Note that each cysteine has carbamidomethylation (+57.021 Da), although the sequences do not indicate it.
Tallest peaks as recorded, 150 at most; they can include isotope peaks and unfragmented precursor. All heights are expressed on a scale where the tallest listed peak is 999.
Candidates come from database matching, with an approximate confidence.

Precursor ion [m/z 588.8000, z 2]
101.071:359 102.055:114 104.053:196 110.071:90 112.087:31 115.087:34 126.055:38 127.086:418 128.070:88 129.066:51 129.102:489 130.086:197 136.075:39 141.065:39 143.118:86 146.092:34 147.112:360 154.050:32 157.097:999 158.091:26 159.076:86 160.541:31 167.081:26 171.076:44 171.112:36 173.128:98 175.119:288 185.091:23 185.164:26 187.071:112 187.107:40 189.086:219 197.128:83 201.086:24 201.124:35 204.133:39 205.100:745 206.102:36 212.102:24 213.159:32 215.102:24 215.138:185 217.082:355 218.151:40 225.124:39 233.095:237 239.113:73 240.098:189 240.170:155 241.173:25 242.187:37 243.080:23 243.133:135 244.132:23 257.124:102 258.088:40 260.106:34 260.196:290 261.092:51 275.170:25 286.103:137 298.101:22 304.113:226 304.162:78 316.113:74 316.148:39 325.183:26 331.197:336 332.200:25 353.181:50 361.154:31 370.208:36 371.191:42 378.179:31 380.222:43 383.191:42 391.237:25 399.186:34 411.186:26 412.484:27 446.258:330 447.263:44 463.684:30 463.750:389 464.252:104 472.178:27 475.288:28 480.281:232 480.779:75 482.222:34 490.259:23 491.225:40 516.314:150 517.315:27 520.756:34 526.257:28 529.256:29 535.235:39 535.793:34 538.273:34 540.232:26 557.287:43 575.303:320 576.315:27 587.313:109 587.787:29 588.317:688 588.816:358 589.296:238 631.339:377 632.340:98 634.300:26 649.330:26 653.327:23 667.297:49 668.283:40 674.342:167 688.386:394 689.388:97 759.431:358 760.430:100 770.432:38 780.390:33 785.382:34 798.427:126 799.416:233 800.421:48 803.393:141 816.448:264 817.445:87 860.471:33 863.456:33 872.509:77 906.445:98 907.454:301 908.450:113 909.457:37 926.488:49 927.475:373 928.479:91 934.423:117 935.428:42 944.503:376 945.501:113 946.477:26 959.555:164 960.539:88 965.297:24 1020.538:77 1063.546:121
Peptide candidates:
- TMQQLEGEIK: 0.99
Mods: none | Elemental formula: C49H85N13O18S | Calculated monoisotopic mass: 1175.5856 Da | Bond coverage: 8 of 9 | Neutral mass: 1175.585 Da | Stretches of unproven order: G7-E8
Ions assigned: {"101.071": "imm Q", "102.055": "imm E", "104.053": "imm M", "129.102": "y(1)-H2O", "130.086": "y(1)-NH3", "147.112": "y(1)", "205.100": "a(2)", "206.102": "a(2)+i", "233.095": "b(2)", "242.187": "y(2)-H2O", "260.196": "y(2)", "298.101": "int EGE-H2O", "316.113": "int EGE", "353.181": "int QLE-H2O", "361.154": "b(3)", "370.208": "int QQL", "371.191": "int QLE", "446.258": "y(4)", "447.263": "y(4)+i", "463.750": "y(8)-H2O(2+)", "464.252": "y(8)-H2O(2+)+i", "538.273": "y(9)(2+)", "557.287": "y(5)-H2O", "575.303": "y(5)", "688.386": "y(6)", "689.388": "y(6)+i", "798.427": "y(7)-H2O", "799.416": "y(7)-NH3", "800.421": "y(7)-NH3+i", "816.448": "y(7)", "817.445": "y(7)+i", "926.488": "y(8)-H2O", "927.475": "y(8)-NH3", "928.479": "y(8)-NH3+i", "944.503": "y(8)", "945.501": "y(8)+i"}
Apparently also in the isolation window: ELMESPISDR, charge 2, m/z 588.78; its peaks: y(1) 175.119, b(2) 243.133, y(4) 490.259, y(5) 587.313, y(6) 674.342, y(7) 803.393, y(8) 934.423

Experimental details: The biological source of the sample is Homo sapiens. The sample: material: ejaculated spermatozoa. Proteins were digested with trypsin. Method used for fragmentation: HCD.